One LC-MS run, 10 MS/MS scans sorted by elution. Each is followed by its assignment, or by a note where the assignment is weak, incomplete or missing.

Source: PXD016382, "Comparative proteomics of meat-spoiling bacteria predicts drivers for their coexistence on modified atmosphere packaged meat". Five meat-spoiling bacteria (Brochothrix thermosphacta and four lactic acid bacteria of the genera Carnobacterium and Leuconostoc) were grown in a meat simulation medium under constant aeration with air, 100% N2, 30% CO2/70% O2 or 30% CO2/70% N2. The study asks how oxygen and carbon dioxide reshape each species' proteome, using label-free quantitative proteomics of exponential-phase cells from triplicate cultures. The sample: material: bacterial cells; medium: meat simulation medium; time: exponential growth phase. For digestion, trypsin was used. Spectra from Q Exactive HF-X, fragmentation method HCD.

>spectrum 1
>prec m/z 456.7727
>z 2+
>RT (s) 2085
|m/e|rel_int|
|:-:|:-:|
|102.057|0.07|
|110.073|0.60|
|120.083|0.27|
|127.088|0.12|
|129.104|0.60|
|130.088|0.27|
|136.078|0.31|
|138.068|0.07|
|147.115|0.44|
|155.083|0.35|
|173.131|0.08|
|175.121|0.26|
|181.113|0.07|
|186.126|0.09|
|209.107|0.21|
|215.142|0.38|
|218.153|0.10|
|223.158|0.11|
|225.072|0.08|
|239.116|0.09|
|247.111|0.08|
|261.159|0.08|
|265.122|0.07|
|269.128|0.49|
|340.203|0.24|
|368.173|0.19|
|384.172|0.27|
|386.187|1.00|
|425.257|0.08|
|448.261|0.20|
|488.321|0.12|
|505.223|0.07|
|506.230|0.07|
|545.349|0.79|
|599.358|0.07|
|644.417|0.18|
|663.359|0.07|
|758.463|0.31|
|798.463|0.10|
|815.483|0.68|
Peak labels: 127.088 (a2), 155.083 (b2), 175.121 (y1), 269.128 (b3), 448.261 (precursor-NH3(2+)), 488.321 (y4), 545.349 (y5), 644.417 (y6), 758.463 (y7), 798.463 (y8-NH3), 815.483 (y8)
Call: PGNVGTLVR
Confidence: almost certain, 99%
Modifications: none; Chemical formula: C39H69N13O12; Monoisotopic mass: 911.5189 Da; Error: +13.1 ppm; Explained intensity: 37%; Stretches of unproven order: T6-V8

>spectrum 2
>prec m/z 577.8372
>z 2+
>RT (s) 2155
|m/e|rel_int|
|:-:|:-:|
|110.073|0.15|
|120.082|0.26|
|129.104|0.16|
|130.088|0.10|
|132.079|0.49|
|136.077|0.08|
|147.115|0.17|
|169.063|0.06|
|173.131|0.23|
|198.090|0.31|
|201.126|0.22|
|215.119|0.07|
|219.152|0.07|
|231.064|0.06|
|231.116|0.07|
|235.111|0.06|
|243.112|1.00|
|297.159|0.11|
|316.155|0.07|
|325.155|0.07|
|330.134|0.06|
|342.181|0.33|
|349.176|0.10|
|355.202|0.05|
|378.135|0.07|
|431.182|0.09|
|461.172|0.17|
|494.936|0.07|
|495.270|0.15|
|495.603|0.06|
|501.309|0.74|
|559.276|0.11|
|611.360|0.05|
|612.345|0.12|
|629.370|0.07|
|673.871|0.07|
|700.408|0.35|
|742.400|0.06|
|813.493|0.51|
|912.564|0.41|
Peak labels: 129.104 (y1-H2O), 130.088 (y1-NH3), 147.115 (y1), 173.131 (internal-SI-CO), 201.126 (internal-SI), 215.119 (a2), 243.112 (b2), 297.159 (internal-AQP), 325.155 (b3-NH3), 342.181 (b3), 355.202 (internal-PGSI), 501.309 (y5), 611.360 (y6-H2O), 612.345 (y6-NH3), 629.370 (y6), 700.408 (y7), 813.493 (y8), 912.564 (y9)
Call: (cam)-GQVLAQPGSIK
Confidence: more likely than not, 65%

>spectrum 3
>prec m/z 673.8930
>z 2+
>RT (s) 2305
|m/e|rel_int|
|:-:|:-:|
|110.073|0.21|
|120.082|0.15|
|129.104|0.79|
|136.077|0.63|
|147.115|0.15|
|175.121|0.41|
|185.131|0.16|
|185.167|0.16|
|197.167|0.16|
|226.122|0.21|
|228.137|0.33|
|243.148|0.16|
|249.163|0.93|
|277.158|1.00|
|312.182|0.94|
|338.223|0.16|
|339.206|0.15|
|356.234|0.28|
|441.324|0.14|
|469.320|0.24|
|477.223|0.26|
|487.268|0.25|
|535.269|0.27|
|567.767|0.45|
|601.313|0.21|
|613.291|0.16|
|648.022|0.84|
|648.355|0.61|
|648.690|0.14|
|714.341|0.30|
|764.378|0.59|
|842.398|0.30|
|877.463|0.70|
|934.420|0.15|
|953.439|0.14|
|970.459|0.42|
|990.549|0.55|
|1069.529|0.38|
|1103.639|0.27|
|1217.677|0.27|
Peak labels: 136.077 (Imm-Y), 175.121 (y1), 226.122 (b2-NH3), 243.148 (b2), 338.223 (b3-H2O), 339.206 (b3-NH3), 356.234 (b3), 441.324 (a4), 469.320 (b4), 487.268 (y4), 601.313 (y5), 764.378 (y6), 877.463 (y7), 990.549 (y8), 1103.639 (y9), 1217.677 (y10)
Call: KNIIIYNPTNR via the M+1 peak
Confidence: almost certain, 99%
Modifications: none; Chemical formula: C60H100N18O17; Monoisotopic mass: 1344.7514 Da; Explained intensity: 36%; Stretches of unproven order: P8-N10

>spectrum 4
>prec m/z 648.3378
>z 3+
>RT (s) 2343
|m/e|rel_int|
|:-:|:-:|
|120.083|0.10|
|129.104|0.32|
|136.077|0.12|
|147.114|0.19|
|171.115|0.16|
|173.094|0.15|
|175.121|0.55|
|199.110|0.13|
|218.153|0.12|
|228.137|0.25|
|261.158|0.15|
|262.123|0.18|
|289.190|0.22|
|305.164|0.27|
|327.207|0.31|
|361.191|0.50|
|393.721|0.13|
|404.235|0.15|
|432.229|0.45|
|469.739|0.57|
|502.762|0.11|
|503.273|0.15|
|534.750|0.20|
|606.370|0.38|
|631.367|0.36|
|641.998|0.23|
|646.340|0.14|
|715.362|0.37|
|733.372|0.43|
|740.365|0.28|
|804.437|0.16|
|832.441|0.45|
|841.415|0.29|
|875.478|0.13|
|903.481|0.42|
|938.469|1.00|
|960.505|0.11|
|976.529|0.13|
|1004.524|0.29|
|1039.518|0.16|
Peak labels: 120.083 (Imm-F), 129.104 (y1-H2O), 136.077 (Imm-Y), 147.114 (y1), 171.115 (internal-GI), 173.094 (internal-AT), 199.110 (internal-TP), 261.158 (y2), 469.739 (y9(2+)), 641.998 (precursor-H2O(3+)), 646.340 (b6), 715.362 (b7-H2O), 733.372 (b7), 740.365 (y7), 832.441 (b8), 841.415 (y8), 875.478 (a9), 903.481 (b9), 938.469 (y9), 976.529 (a10), 1004.524 (b10), 1039.518 (y10)
Call: FRGDGISVATPTGSTAYNK via the M+1 peak
Confidence: almost certain, 99%
Modifications: none; Chemical formula: C84H132N24O29; Monoisotopic mass: 1940.9592 Da; Explained intensity: 57%; Stretches of unproven order: F1-I6, G13-Y17

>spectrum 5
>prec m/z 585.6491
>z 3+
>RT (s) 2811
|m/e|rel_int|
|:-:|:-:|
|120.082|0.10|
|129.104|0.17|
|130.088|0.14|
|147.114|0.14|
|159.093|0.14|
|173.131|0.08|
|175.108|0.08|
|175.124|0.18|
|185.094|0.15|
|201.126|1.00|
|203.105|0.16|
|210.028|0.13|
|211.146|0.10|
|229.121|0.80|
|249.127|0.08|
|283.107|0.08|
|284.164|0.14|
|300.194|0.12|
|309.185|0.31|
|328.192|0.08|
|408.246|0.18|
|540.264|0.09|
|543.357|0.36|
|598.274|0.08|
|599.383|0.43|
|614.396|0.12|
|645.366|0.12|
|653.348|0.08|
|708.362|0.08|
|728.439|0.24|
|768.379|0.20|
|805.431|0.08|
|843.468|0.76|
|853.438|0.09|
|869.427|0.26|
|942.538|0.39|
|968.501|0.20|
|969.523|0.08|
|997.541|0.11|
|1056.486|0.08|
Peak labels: 129.104 (a2), 130.088 (y1-NH3), 147.114 (y1), 300.194 (y5(2+)), 540.264 (b5), 599.383 (y5), 653.348 (b6), 1056.486 (b10)
Call: GVHVM(ox)LSNSDVPLIEK via the M+1 peak
Confidence: more likely than not, 80%

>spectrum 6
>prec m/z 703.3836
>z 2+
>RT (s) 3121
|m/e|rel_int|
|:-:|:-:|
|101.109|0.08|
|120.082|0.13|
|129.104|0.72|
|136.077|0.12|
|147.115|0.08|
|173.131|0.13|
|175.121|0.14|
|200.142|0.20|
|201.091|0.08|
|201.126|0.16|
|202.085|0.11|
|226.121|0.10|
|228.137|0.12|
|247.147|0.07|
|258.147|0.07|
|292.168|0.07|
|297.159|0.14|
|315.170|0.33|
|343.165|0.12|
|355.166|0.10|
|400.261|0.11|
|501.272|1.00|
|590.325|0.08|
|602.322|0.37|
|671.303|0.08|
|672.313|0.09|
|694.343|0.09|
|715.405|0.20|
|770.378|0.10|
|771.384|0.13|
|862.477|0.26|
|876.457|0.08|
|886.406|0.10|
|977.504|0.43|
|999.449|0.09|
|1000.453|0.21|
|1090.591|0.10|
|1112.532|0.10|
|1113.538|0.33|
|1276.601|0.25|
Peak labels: 101.109 (Imm-K), 120.082 (Imm-F), 129.104 (y1-H2O), 147.115 (y1), 173.131 (a2), 200.142 (internal-NL-CO), 201.126 (b2), 202.085 (internal-SN), 226.121 (internal-PQ), 228.137 (internal-NL), 258.147 (y2-H2O), 297.159 (b3-H2O), 315.170 (b3), 343.165 (internal-NLD), 355.166 (internal-PQE), 501.272 (y4), 602.322 (y5), 715.405 (y6), 862.477 (y7), 977.504 (y8), 1090.591 (y9)
Call: LSNLDFLTPQEK via the M+1 peak
Confidence: almost certain, 99%
Modifications: none; Chemical formula: C63H101N15O21; Monoisotopic mass: 1403.7296 Da; Explained intensity: 68%; Stretches of unproven order: L1-S2, P9-E11

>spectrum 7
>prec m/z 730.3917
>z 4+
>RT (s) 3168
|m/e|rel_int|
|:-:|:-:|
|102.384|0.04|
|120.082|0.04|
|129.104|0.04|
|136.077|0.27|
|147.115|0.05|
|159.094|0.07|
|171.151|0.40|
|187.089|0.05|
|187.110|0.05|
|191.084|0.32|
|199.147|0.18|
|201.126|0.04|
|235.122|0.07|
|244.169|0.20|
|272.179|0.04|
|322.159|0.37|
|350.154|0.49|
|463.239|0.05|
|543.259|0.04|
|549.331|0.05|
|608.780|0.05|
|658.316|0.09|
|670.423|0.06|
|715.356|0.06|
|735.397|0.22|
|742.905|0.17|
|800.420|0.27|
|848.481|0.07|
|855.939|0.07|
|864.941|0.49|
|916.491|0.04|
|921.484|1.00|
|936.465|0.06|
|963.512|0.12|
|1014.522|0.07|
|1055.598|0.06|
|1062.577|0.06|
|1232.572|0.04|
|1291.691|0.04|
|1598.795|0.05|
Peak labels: 129.104 (y1-H2O), 147.115 (y1), 171.151 (a2), 199.147 (b2), 549.331 (y5), 735.397 (y7), 848.481 (y8), 963.512 (y9), 1062.577 (y10), 1291.691 (y12)
Call: VVSVIPHPDSDHMVITQVDIGESTLTK via the M+1 peak
Confidence: about even, 60%
Other candidates: VVSVLPHPDSDHMVITQVDIGESTLTK via the M+1 peak (less likely, 25%)
The sequence fits with Ile and with Leu.

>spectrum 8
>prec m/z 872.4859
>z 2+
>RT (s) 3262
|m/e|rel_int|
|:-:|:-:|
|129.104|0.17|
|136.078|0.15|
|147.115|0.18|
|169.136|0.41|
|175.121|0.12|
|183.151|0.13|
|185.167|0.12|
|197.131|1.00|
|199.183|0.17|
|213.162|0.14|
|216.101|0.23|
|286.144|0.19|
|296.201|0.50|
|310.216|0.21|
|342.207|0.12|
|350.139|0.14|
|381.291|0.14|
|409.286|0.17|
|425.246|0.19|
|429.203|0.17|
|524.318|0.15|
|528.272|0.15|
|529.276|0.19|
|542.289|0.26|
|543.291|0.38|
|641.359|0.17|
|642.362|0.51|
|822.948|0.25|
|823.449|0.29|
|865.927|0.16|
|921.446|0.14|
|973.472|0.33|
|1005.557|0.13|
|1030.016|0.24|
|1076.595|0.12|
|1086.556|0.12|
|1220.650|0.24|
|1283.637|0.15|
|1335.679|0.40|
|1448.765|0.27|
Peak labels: 129.104 (y1-H2O), 147.115 (y1), 169.136 (a2), 185.167 (internal-VI-CO), 197.131 (b2), 213.162 (internal-VI), 216.101 (internal-GSA), 286.144 (internal-IDG), 296.201 (b3), 310.216 (internal-PVI), 381.291 (a4), 409.286 (b4), 425.246 (internal-PVID), 524.318 (b5), 822.948 (y16(2+)), 823.449 (y16(2+) isotope), 1005.557 (y9), 1076.595 (y10), 1220.650 (y12), 1335.679 (y13), 1448.765 (y14)
Call: VPVIDGSATELTATLEK
Confidence: more likely than not, 75%

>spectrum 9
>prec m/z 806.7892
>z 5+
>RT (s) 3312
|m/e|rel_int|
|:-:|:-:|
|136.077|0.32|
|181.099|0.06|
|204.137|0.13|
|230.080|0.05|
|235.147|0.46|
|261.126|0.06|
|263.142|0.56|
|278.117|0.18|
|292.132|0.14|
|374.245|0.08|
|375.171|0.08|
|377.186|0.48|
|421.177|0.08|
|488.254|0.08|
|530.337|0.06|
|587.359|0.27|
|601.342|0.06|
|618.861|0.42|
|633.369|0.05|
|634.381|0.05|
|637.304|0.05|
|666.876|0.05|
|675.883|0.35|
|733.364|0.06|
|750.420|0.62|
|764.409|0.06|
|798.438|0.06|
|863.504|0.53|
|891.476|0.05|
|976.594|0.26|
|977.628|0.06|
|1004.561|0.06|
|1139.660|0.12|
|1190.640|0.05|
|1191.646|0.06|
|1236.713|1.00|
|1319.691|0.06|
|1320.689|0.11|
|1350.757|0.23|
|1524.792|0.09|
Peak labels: none made
Call: no reliable match

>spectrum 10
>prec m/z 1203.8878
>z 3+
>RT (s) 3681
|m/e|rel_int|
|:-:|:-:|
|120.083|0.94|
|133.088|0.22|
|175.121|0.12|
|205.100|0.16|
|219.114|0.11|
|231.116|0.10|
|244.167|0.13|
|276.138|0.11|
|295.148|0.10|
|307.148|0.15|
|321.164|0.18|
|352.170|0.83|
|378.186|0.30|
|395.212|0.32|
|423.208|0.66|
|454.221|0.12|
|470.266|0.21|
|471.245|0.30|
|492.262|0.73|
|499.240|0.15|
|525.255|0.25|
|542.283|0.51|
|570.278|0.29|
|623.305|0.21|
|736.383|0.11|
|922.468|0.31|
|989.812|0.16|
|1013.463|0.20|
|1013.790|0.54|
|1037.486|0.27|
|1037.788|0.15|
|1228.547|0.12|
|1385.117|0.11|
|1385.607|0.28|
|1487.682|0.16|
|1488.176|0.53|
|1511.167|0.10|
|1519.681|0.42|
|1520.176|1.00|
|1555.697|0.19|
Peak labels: 120.083 (Imm-F), 175.121 (y1), 205.100 (b2), 219.114 (internal-FA), 295.148 (internal-FF), 321.164 (y2-NH3), 352.170 (b3), 378.186 (y3-NH3), 395.212 (y3), 423.208 (internal-GFFA), 471.245 (a4), 492.262 (y4), 499.240 (b4), 542.283 (a5), 570.278 (b5), 623.305 (y5), 736.383 (y6), 922.468 (y7), 1228.547 (b23(2+)), 1385.117 (y24(2+)), 1385.607 (y24(2+) isotope), 1487.682 (y27-CH4SO(2+)), 1488.176 (y27-CH4SO(2+) isotope), 1511.167 (y27-NH3(2+)), 1519.681 (y27(2+)), 1520.176 (y27(2+) isotope)
Call: FGFFAPTAGQEASQM(ox)ASSYAFKN(deam)DDWLMPGYR via the M+2 peak
Confidence: about even, 55%
Other candidates: FGFFAPTAGQ(deam)EASQM(ox)ASSYAFKNDDWLMPGYR via the M+2 peak (less likely, 15%); FGFFAPTAGQEASQ(deam)M(ox)ASSYAFKNDDWLMPGYR via the M+2 peak (less likely, 15%)